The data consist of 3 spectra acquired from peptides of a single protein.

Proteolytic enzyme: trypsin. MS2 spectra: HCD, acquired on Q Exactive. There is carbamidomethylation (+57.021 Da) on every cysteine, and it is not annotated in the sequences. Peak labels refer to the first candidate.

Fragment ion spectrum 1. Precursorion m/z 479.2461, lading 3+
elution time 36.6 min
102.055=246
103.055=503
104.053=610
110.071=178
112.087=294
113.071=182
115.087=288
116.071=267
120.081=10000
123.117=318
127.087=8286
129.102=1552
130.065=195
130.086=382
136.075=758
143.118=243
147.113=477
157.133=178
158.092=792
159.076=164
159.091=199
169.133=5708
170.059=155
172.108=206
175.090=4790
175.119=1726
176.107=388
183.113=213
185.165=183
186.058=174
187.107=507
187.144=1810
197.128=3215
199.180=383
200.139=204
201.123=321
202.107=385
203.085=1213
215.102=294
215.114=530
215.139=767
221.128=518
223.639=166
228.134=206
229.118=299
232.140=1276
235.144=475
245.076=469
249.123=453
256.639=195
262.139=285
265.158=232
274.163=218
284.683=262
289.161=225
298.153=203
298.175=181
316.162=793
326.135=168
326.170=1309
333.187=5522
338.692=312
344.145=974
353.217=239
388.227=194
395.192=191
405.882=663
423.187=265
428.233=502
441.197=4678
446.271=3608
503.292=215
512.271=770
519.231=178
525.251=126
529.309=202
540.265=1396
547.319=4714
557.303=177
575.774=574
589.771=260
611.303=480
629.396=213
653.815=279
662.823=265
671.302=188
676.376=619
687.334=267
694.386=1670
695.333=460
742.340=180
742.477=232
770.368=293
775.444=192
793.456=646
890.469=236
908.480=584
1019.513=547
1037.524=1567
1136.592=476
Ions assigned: 175.12 y1, 232.14 y2, 333.19 y3, 446.27 y4, 223.64 y4++, 547.32 y5, 274.16 y5++, 694.39 y6, 793.46 y7, 908.48 y8, 1037.52 y9, 1136.59 y10, 203.09 b2, 742.34 b7, 158.09 y1-NH3, 215.11 y2-NH3, 316.16 y3-NH3, 529.31 y5-H2O, 265.16 y5-H2O++, 676.38 y6-H2O, 338.69 y6-H2O++, 775.44 y7-H2O, 388.23 y7-H2O++, 890.47 y8-H2O, 1019.51 y9-H2O, 175.09 a2, 159.08 internal-TG, 169.13 internal-PV-CO, 187.11 internal-DV-CO, 187.14 internal-TI-CO, 197.13 internal-PV, 201.12 internal-VE-CO, 215.10 internal-DV, 215.14 internal-TI, 221.13 internal-FT-CO, 229.12 internal-VE, 245.08 internal-ED, 249.12 internal-FT, 326.14 internal-VED-H2O, 326.17 internal-PVE, 344.15 internal-VED, 441.20 internal-PVED, 540.27 internal-PVEDV, 687.33 internal-PVEDVF, 102.06 E immonium, 104.05 M immonium, 112.09 R-NH3 immonium, 120.08 F immonium
Peptide call: AMPVEDVFTITGR - high

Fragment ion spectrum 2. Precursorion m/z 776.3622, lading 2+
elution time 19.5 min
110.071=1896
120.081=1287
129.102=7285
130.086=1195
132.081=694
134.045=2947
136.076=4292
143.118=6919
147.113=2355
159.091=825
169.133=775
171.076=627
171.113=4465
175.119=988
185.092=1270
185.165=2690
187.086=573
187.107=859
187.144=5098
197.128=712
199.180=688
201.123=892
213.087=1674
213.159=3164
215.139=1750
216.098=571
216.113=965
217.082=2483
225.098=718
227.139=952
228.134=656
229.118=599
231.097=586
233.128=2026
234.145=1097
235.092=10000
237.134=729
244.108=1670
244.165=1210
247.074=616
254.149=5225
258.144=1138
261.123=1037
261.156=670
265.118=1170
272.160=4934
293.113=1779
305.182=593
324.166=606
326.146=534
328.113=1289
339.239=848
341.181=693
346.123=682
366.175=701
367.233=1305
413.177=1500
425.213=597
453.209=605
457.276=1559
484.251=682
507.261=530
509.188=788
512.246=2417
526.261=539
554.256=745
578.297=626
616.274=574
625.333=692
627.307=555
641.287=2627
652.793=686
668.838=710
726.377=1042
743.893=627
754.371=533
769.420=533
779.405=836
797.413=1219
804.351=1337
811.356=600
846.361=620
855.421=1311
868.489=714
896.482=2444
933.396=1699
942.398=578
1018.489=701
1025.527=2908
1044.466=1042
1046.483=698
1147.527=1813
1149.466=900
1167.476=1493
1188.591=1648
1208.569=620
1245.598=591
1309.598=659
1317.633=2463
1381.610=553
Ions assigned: 134.05 y1, 235.09 y2, 1167.48 y10, 1381.61 y12, 171.11 b2, 272.16 b3, 797.41 b8, 896.48 b9, 1025.53 b10, 1188.59 b11, 1317.63 b12, 217.08 y2-H2O, 346.12 y3-H2O, 509.19 y4-H2O, 1149.47 y10-H2O, 254.15 b3-H2O, 367.23 b4-H2O, 779.41 b8-H2O, 143.12 a2, 244.17 a3, 769.42 a8, 868.49 a9, 187.14 internal-IT-CO, 197.13 internal-IT-H2O, 201.12 internal-IS, 213.09 internal-ET-H2O, 215.14 internal-IT, 225.10 internal-SH, 229.12 internal-VE, 231.10 internal-ET, 237.13 internal-HV, 265.12 internal-EY-CO, 293.11 internal-EY, 324.17 internal-SHV, 326.15 internal-TSH, 366.18 internal-HVE, 413.18 internal-STSH, 425.21 internal-TSHV, 453.21 internal-SHVE, 110.07 H immonium, 136.08 Y immonium
Peptide call: GITISTSHVEYETD - high

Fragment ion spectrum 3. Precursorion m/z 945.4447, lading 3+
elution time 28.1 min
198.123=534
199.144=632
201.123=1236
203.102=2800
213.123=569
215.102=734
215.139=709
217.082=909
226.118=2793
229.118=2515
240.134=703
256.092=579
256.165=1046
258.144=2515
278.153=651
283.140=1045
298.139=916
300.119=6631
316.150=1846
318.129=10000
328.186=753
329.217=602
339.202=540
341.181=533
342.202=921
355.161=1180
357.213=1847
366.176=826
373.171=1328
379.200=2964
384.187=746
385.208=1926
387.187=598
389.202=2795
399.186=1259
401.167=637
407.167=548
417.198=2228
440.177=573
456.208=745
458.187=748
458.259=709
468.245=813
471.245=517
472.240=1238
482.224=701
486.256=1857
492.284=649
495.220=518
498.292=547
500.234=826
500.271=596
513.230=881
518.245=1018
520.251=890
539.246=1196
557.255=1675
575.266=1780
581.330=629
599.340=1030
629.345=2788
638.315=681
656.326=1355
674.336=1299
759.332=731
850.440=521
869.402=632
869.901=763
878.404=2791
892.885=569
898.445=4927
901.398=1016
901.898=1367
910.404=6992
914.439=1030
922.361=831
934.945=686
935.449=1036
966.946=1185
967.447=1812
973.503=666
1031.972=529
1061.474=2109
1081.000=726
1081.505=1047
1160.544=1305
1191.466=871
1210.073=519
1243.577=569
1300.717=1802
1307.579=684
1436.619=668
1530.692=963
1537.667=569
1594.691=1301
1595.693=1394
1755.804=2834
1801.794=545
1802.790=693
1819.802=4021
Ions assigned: 278.15 y2, 379.20 y3, 492.28 y4, 629.35 y5, 898.45 y8, 1061.47 y9, 1160.54 y10, 1307.58 y11, 1436.62 y12, 1537.67 y13, 1594.69 y14, 1819.80 y16, 910.40 y16++, 966.95 y17++, 1081.00 y19++, 203.10 b2, 318.13 b3, 417.20 b4, 518.25 b5, 575.27 b6, 674.34 b7, 1243.58 y11-CH4SO, 1530.69 y14-CH4SO, 1755.80 y16-CH4SO, 1801.79 y16-H2O, 878.40 y16-CH4SO++, 901.40 y16-H2O++, 901.90 y16-NH3++, 934.95 y17-CH4SO++, 300.12 b3-H2O, 399.19 b4-H2O, 500.23 b5-H2O, 557.26 b6-H2O, 656.33 b7-H2O, 389.20 a4, 198.12 internal-PQ-CO, 199.14 internal-VV, 201.12 internal-VT, 215.10 internal-DV, 215.14 internal-IT, 217.08 internal-TD, 226.12 internal-PQ, 229.12 internal-VE, 240.13 internal-VTG-H2O, 256.17 internal-GVV, 258.14 internal-VTG, 283.14 internal-PQG, 298.14 internal-TDV-H2O, 316.15 internal-TDV, 328.19 internal-VVE, 339.20 internal-LPQ, 342.20 internal-VEL, 357.21 internal-VTGV, 366.18 internal-DHI, 373.17 internal-DVTG, 384.19 internal-PQGT, 385.21 internal-GVVE, 407.17 internal-PGDH, 468.25 internal-ELPQ, 513.23 internal-PQGTE, 520.25 internal-PGDHI, 935.45 y17-CH4SO++ M+1, 967.45 y17++ M+1, 1081.51 y19++ M+1, 1595.69 y14 M+1, 1802.79 y16-H2O M+1
Peptide call: TTDVTGVVELPQGTEM[+15.9949]VM[+31.9898]PGDHITMK - fairly high

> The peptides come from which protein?
Elongation factor Tu (tuf, A3DJ00, Acetivibrio thermocellus).

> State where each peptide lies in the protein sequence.
GITISTSHVEYETD (60-73), AMPVEDVFTITGR (217-229), TTDVTGVVELPQGTEMVMPGDHITMK (341-366).

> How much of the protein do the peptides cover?
In residues: 53 of 400, or 13%.